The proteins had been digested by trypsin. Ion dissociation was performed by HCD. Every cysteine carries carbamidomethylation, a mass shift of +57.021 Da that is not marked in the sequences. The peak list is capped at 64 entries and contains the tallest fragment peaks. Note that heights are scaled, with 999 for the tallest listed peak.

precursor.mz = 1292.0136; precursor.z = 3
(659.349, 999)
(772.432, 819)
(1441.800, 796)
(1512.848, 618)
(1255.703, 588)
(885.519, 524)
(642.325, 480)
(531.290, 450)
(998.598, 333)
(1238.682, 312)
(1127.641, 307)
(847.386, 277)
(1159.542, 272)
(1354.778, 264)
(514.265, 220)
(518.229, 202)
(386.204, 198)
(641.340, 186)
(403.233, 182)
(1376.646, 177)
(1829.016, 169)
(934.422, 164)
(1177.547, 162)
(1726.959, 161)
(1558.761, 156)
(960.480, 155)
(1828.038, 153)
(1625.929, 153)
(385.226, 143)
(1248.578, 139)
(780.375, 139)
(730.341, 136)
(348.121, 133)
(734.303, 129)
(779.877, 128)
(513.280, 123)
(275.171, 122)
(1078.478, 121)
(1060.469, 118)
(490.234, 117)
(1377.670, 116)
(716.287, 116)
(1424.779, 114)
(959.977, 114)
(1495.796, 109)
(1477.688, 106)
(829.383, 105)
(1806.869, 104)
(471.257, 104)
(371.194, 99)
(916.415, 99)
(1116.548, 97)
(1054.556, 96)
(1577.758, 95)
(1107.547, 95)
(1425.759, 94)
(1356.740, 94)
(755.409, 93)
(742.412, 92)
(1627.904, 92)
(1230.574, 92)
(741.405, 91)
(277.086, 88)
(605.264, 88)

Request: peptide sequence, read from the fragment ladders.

Precursor: m/z 1292.0136; charge: 3+; neutral mass: 3873.019 Da.

The y series is read from the C-terminus and starts from water plus a proton (19.018):
y2 275.171: +256.153 = maybe K + Q; order not shown
y3 403.233: +128.062 = Q
y4 531.290: +128.057 = Q
y5 659.349: +128.059 = Q
y6 772.432: +113.083 = L/I
y7 885.519: +113.087 = L/I
y8 998.598: +113.079 = L/I
y9 1127.641: +129.043 = E
y10 1255.703: +128.062 = Q
y11 1354.778: +99.075 = V
y12 1441.800: +87.022 = S
y13 1512.848: +71.048 = A
y14 1625.929: +113.081 = L/I
y15 1726.959: +101.030 = T
Delta (MH+ - last y): 2147.07 = a gap of unknown composition

b fragments, read from the N-terminus, starting with one proton (1.007):
b2 277.086: +276.079 = maybe E + M(+15.99); order not shown
b3 348.121: +71.035 = A
b5 518.229: +170.108 = maybe A + V, or G + L/I; order not shown
b6 605.264: +87.035 = S
b7 734.303: +129.039 = E
b8 847.386: +113.083 = L/I
b9 934.422: +87.036 = S
b11 1078.478: +144.056 = maybe G + S; order not shown
b12 1177.547: +99.069 = V
b13 1248.578: +71.031 = A
b14 1376.646: +128.068 = Q
b15 1477.688: +101.042 = T

Given the precursor mass, the b ion at 1477.688 and the y ion at 1726.959 break bonds that are 670.39 apart: a gap of unknown composition

What the steps support is (276.079 Da)A(170.108 Da)SELS(144.056 Da)VAQT(670.39 Da)TLASVQELLLQQQ(256.153 Da); they leave the rest open. Read L as L or I.

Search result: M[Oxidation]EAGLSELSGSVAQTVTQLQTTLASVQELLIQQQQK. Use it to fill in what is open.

M[Oxidation]E weighs 276.078, for the gap of 276.079.
GL weighs 170.106, for the gap of 170.108.
GS weighs 144.053, for the gap of 144.056.
VTQLQT weighs 670.365, for the gap of 670.39.
QK weighs 256.154, for the gap of 256.153.
Its calculated mass is 3873.004 Da, and the precursor gives 3873.019.

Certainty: confident
Assigned peaks:
m/z 275.17: y2
m/z 403.23: y3
m/z 531.29: y4
m/z 659.35: y5
m/z 772.43: y6
m/z 885.52: y7
m/z 998.60: y8
m/z 1127.64: y9
m/z 1255.70: y10
m/z 1354.78: y11
m/z 1441.80: y12
m/z 1512.85: y13
m/z 1625.93: y14
m/z 1726.96: y15
m/z 1828.04: y16
m/z 277.09: b2
m/z 348.12: b3
m/z 518.23: b5
m/z 605.26: b6
m/z 734.30: b7
m/z 847.39: b8
m/z 934.42: b9
m/z 1078.48: b11
m/z 1177.55: b12
m/z 1248.58: b13
m/z 1376.65: b14
m/z 1477.69: b15
m/z 386.20: y3-NH3
m/z 513.28: y4-H2O
m/z 514.27: y4-NH3
m/z 642.33: y5-NH3
m/z 755.41: y6-NH3
m/z 1238.68: y10-NH3
m/z 1424.78: y12-NH3
m/z 1495.80: y13-NH3
m/z 716.29: b7-H2O
m/z 829.38: b8-H2O
m/z 916.42: b9-H2O
m/z 1060.47: b11-H2O
m/z 1159.54: b12-H2O
m/z 1230.57: b13-H2O
m/z 1558.76: b16-H2O
m/z 490.23: a5
m/z 371.19: internal QEL
m/z 471.26: internal TQLQ